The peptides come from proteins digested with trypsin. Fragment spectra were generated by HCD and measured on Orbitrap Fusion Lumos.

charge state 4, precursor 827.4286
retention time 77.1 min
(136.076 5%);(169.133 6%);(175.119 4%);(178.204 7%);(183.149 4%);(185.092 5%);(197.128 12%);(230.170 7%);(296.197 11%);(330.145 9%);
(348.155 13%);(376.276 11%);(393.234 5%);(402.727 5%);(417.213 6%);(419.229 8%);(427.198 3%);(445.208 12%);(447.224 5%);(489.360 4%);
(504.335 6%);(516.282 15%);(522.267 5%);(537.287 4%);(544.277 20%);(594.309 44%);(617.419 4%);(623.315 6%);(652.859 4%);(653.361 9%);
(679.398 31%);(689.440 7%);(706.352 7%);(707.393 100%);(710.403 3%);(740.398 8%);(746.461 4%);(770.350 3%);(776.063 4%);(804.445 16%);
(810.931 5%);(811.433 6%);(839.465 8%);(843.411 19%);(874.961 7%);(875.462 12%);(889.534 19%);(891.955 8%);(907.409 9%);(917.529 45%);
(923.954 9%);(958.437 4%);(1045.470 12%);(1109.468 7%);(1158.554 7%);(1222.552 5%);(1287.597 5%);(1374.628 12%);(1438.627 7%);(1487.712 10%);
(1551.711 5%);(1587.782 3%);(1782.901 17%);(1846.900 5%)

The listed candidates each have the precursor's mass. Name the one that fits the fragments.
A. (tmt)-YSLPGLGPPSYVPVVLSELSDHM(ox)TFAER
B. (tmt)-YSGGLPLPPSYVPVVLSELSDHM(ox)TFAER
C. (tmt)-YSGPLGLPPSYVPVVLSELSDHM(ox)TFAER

B
b and y ions matched: 13 for A, 17 for B and 15 for C.

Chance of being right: 99%
Interpreted peaks: y1 +R at 175.119, y4 +FAE at 522.267, y5 +T at 623.315, y6 +M(ox) at 770.350, y7 +H at 907.409, y9 +SD at 1109.468, y10 +L at 1222.552, y12 +SE at 1438.627, y13 +L at 1551.711, y16 +PVV at 1846.900, y16^2 at 923.954, b1 +(tmt)-Y at 393.234, b3 +SG at 537.287, b4 +G at 594.309, b5 +L at 707.393, b6 +P at 804.445, b7 +L at 917.529, y6-CH4SO at 706.352, y7-CH4SO at 843.411, y8-CH4SO at 958.437, y9-CH4SO at 1045.470, y10-CH4SO at 1158.554, y11-CH4SO at 1287.597, y12-CH4SO at 1374.628, y13-CH4SO at 1487.712, y16-CH4SO at 1782.901, y16-CH4SO^2 at 891.955, a5 at 679.398, a7 at 889.534, prec-CH4SO^4 at 811.433, internal-VP-CO at 169.133, internal-PS at 185.092, internal-VP at 197.128, internal-VPV at 296.197, internal-PSY-H2O at 330.145, internal-PSY at 348.155, internal-PPSY at 445.208, internal-PSYV at 447.224, internal-PPSYV at 544.277, Y immonium at 136.076, cleaved tag at 230.170